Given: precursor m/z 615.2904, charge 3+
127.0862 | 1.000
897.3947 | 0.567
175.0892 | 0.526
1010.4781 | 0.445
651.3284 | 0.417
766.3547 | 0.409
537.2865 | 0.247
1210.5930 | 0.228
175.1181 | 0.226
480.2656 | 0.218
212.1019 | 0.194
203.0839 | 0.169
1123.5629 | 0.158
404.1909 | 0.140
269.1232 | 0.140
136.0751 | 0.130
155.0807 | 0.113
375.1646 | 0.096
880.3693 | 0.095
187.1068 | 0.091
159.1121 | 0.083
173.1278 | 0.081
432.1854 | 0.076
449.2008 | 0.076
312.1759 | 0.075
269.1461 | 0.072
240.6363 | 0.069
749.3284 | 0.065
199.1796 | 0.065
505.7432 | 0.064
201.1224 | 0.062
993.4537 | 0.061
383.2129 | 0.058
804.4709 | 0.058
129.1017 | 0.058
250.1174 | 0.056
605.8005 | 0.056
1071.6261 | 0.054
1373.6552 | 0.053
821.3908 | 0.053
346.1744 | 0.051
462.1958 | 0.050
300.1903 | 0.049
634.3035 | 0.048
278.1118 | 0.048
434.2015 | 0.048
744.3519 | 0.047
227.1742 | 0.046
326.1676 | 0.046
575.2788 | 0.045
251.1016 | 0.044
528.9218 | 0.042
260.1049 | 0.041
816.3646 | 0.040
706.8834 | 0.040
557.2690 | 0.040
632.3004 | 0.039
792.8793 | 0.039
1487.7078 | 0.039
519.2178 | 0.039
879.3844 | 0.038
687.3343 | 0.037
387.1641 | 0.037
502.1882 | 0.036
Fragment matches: 127.0862: int(GP-CO), 897.3947: y8, 175.0892: a2, 1010.4781: y9, 651.3284: y6, 766.3547: y7, 537.2865: y5, 1210.5930: y11, 175.1181: y1, 480.2656: y4, 212.1019: int(PN), 203.0839: b2, 1123.5629: y10, 269.1232: int(GPN), 136.0751: Imm-Y, 155.0807: int(GP), 375.1646: y7-NH3^2+, 880.3693: y8-NH3, 173.1278: int(SI-CO), 432.1854: int(GPNY), 449.2008: y8^2+, 312.1759: y2, 269.1461: y5^2+, 240.6363: y4^2+, 749.3284: y7-NH3, 199.1796: int(II-CO), 505.7432: y9^2+, 201.1224: int(SI), 993.4537: y9-NH3, 383.2129: y3, 250.1174: int(NY-CO), 605.8005: y11^2+, 1373.6552: y12, 821.3908: y15^2+, 462.1958: int(PNYS), 634.3035: y6-NH3, 278.1118: int(NY), 744.3519: y13^2+, 227.1742: int(II), 326.1676: y6^2+, 575.2788: int(PNYSI), 251.1016: int(YS), 528.9218: y14^3+, 260.1049: b3, 816.3646: b8-H2O, 792.8793: y14^2+, 1487.7078: y13, 879.3844: y8-H2O, 687.3343: y12^2+
Shortlist: {"AMGPNYSIIMDNGPAHR": 0.99}
Theoretical neutral mass: 1842.8505 Da
Precursor mass error: -0.6 ppm
Share of listed intensity explained: 89%
Bonds covered: 15 of 16
Protein: Zgc:152830 (zgc:152830, A0A671U9K6)
Location: 386-402
Organism: Sparus aurata
Order not shown by the fragments: A1-M2

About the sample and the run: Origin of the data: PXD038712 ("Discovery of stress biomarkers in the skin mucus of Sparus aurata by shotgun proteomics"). Derived from Sparus aurata. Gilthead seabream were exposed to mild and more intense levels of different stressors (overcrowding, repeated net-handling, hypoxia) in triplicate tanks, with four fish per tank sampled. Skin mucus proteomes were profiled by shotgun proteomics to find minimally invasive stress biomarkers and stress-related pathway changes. The sample: material: skin mucus; treatment: hypoxia. Enzyme: trypsin. Recorded on Q Exactive.